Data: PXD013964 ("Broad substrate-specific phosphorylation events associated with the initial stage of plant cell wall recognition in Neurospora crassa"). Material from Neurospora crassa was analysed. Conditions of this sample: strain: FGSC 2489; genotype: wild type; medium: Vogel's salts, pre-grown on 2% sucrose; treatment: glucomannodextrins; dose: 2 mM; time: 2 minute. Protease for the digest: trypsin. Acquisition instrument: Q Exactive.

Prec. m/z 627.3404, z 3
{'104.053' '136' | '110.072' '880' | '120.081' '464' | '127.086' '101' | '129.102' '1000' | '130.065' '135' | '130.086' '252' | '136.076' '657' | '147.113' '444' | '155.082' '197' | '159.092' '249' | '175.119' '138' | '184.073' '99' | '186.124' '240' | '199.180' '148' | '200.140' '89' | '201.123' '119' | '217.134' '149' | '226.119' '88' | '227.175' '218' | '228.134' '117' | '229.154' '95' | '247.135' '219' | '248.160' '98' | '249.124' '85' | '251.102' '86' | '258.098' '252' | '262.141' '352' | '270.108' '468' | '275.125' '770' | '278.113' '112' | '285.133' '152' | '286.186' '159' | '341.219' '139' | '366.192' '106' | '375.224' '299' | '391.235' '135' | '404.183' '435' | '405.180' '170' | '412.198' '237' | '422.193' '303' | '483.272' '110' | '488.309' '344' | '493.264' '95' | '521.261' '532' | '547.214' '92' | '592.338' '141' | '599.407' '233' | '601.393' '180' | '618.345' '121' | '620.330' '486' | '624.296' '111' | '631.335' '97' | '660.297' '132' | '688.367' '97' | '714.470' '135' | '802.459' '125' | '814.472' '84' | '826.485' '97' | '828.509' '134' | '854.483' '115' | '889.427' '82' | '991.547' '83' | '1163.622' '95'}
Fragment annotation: 147.113 (y1), 262.141 (y2), 375.224 (y3), 488.309 (y4), 601.393 (y5), 714.470 (y6), 828.509 (y7), 1163.622 (y10), 275.125 (b2), 422.193 (b3), 521.261 (b4), 620.330 (b5), 889.427 (b8), 129.102 (y1-H2O), 130.086 (y1-NH3), 404.183 (b3-H2O), 493.264 (a4), 592.338 (a5), 127.086 (internal-PG-CO), 155.082 (internal-PG), 199.180 (internal-LI-CO), 200.140 (internal-NL-CO), 227.175 (internal-LI), 228.134 (internal-NL), 270.108 (internal-PGD), 278.113 (internal-YN), 285.133 (internal-HF), 341.219 (internal-NLI), 483.272 (internal-HFVV), 547.214 (internal-PGDYN), 660.297 (internal-PGDYNL), 110.072 (imm(H)), 120.081 (imm(F)), 136.076 (imm(Y))
Putative IDs:
* HHFVVPGDYNLILLDK, probability 0.99
Modified residues: none | Elemental formula: C89H134N22O23 | Error: +0.1 ppm | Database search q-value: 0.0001 | Protein match: Pyruvate decarboxylase (cfp, P33287) | Location: 26-41 | Order not shown by the fragments: G7-D8